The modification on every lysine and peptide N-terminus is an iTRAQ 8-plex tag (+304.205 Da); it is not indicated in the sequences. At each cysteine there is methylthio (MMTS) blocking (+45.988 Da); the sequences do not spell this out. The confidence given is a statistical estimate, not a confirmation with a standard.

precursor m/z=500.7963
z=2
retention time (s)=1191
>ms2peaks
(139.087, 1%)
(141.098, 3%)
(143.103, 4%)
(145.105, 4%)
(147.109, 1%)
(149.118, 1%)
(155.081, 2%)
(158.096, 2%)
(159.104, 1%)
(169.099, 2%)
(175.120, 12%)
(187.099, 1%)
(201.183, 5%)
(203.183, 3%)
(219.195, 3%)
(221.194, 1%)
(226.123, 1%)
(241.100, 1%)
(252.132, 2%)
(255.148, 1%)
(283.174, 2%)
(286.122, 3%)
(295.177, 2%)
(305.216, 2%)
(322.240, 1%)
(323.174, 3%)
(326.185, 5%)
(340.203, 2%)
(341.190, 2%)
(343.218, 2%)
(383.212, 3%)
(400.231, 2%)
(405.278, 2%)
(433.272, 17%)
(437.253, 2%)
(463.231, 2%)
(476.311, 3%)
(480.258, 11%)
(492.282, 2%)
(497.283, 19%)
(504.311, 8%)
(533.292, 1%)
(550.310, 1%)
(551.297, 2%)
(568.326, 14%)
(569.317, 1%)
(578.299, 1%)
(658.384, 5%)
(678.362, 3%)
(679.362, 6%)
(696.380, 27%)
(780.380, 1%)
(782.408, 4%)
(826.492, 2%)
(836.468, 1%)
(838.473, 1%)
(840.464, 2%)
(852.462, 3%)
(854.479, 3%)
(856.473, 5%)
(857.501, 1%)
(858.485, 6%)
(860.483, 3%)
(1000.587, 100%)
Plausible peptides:
* QAPGPAR [0.98]
Modified residues: only the fixed ones
Error: +1.2 ppm
Intensity explained: 61%
Cleavages seen: 5 of 6
From protein: Keratin, type I cytoskeletal 17 (KRT17, Q04695)
Location: 123-129
Protein's organism: Homo sapiens
Residues the ladder does not order: P5-A6
Assignments:
- y(1), 175.120
- tag ion, 305.216
- int(APGP), 323.174
- y(3)-17, 326.185
- y(4), 400.231
- a(1), 405.278
- b(1), 433.272
- a(2), 476.311
- y(5)-17, 480.258
- prec-17^2, 492.282
- y(5), 497.283
- b(2), 504.311
- y(6)-17, 551.297
- y(6), 568.326
- b(4), 658.384
- prec, 1000.587

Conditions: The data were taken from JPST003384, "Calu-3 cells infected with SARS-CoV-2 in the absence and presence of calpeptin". Species sampled: Homo sapiens. Sample conditions: strain: Calu-3; material: cells. The digest was prepared with trypsin. The instrument was TripleTOF 5600.